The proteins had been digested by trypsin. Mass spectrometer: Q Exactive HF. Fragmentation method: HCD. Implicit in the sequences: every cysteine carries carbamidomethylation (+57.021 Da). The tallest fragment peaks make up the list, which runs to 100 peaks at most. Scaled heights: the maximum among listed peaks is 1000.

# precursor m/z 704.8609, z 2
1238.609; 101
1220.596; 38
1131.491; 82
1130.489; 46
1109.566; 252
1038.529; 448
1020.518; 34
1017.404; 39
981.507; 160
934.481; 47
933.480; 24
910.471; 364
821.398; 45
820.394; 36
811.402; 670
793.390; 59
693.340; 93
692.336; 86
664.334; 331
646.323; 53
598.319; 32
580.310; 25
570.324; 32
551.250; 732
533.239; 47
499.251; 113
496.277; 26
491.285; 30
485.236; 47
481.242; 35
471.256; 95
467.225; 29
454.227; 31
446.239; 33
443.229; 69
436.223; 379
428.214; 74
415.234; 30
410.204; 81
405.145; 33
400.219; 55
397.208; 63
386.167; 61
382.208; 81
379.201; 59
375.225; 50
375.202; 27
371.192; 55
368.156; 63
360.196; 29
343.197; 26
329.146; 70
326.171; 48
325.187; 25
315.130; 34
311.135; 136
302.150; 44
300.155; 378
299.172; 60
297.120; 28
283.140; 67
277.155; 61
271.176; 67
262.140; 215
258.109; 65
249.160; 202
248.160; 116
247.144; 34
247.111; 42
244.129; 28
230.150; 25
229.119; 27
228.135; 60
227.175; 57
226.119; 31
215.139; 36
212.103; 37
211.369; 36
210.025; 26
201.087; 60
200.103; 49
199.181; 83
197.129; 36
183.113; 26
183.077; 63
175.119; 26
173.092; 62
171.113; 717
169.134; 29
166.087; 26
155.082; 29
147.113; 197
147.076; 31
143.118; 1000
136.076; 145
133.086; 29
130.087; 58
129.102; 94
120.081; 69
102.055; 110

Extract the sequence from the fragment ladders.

Precursor neutral mass is 1407.707 Da (m/z 704.8609, charge state 2+).

y fragments, read from the C-terminus, starting with one water and one proton (19.018):
y1 147.113: +128.095 = K
y2 248.160: +101.047 = T
y3 379.201: +131.041 = M
y4 436.223: +57.022 = G
y5 551.250: +115.027 = perhaps D
y6 664.334: +113.084 = L/I
y7 811.402: +147.068 = F
y8 910.471: +99.069 = V
y9 981.507: +71.036 = A
y10 1038.529: +57.022 = G
y11 1109.566: +71.037 = A
y12 1238.609: +129.043 = E
End of the y ladder to MH+: 170.11 = perhaps A + V, or G + L/I (order unknown)

In the b series, reading runs from the N-terminus and begins at a proton (1.007):
b2 171.113: +170.106 = perhaps A + V, or G + L/I (order unknown)
b3 300.155: +129.042 = E
b4 371.192: +71.037 = A
b5 428.214: +57.022 = G
b6 499.251: +71.037 = A
b7 598.319: +99.068 = V

So far the sequence reads {170.106}EAGAVFL{115.027}GMTK, with masses in place of the unread parts. L stands for leucine or isoleucine, which have the same mass.

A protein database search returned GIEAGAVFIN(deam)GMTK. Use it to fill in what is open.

- GI: calculated 170.106, observed 170.106
- N(deam): calculated 115.027, observed 115.027
The peptide's calculated mass is 1407.707 Da.

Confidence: very strong
Peaks accounted for: E immonium (102.055), F immonium (120.081), y1-H2O (129.102), y1-NH3 (130.087), a2 (143.118), y1 (147.113), b2 (171.113), int EA-CO (173.092), int EA-H2O (183.077), int AGA (200.103), int EA (201.087), int GAV (228.135), int IN(deam) (229.119), y2-H2O (230.150), int VF (247.144), y2 (248.160), int EAG (258.109), int AGAV (299.172), b3 (300.155), int EAGA (329.146), a4 (343.197), b4 (371.192), int GAVF (375.202), y3 (379.201), a5 (400.219), int N(deam)GMT (405.145), b5-H2O (410.204), b5 (428.214), y4 (436.223), a6 (471.256), b6-H2O (481.242), b6 (499.251), y5-H2O (533.239), y5 (551.250), a7 (570.324), b7-H2O (580.310), b7 (598.319), y6-H2O (646.323), y6 (664.334), y7-H2O (793.390), y7 (811.402), y8 (910.471), y9 (981.507), y10-H2O (1020.518), y10 (1038.529), y11 (1109.566), y12-H2O (1220.596), y12 (1238.609)